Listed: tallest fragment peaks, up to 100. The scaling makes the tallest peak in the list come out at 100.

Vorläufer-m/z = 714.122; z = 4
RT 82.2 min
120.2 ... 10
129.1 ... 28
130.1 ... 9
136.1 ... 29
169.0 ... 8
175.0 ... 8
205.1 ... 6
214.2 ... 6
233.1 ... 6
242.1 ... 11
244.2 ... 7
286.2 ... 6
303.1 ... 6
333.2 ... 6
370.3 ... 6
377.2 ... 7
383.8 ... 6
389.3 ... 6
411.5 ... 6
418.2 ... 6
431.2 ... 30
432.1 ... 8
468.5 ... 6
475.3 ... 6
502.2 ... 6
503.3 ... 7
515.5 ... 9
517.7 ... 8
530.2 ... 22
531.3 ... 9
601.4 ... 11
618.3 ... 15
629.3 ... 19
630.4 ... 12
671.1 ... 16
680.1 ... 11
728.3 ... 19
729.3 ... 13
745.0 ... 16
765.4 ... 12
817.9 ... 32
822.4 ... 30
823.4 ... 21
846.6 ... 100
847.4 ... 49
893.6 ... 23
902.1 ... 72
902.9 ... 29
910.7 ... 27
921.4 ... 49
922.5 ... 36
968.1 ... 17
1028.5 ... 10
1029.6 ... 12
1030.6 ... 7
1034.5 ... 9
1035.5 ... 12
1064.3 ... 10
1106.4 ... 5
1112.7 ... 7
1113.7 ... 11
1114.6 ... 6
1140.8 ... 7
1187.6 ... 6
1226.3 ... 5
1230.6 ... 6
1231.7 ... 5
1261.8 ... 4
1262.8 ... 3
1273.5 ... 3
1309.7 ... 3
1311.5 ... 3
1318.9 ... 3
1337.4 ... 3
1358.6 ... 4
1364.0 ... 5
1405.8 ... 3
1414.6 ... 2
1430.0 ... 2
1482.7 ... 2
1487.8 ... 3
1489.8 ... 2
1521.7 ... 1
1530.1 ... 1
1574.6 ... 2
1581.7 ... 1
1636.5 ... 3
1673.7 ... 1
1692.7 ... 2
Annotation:
846.6,y15^2
921.4,b8
922.5,b8 isotope
817.9,y14^2
822.4,b7
431.2,y4
136.1,imm Y
910.7,y16^2
530.2,y5
629.3,y6
728.3,y7
671.1,y12-H2O^2
618.3,b5
765.4,b6
680.1,y12^2
242.1,b2
1028.5,y9
120.2,imm F
1034.5,b9
531.3,y5 isotope
175.0,y1
432.1,y4 isotope
377.2,a3
286.2,y2-NH3
502.2,b4-NH3
1230.6,y11
303.1,y2
214.2,a2
1358.6,y12
1487.8,y13
Best hit: KIYNVFGVIQGFEQSDHYVVVGAQR
Reliability: 99%
Close rivals: none
Molecular formula: C131H197N35O37 | Bonds covered: 18 of 24 | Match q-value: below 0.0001 | Protein match: Transferrin receptor protein 1 (tfrc.L, A0A1L8G9X7) | Position in protein: 396-420 | Order not fixed by the main ion series: K1-I2, Y3-V5, S15-D16, H17-Y18, G22-A23

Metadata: The sample material stems from Xenopus laevis. Recorded for this sample: material: egg extract; extract: biotinylated H3.3 N-terminal tail peptide pull-down, streptavidin beads. Digestion protease: trypsin. The spectra come from Orbitrap Fusion, and fragmentation was by HCD. MS2 resolution: low (0.5 m/z tolerance).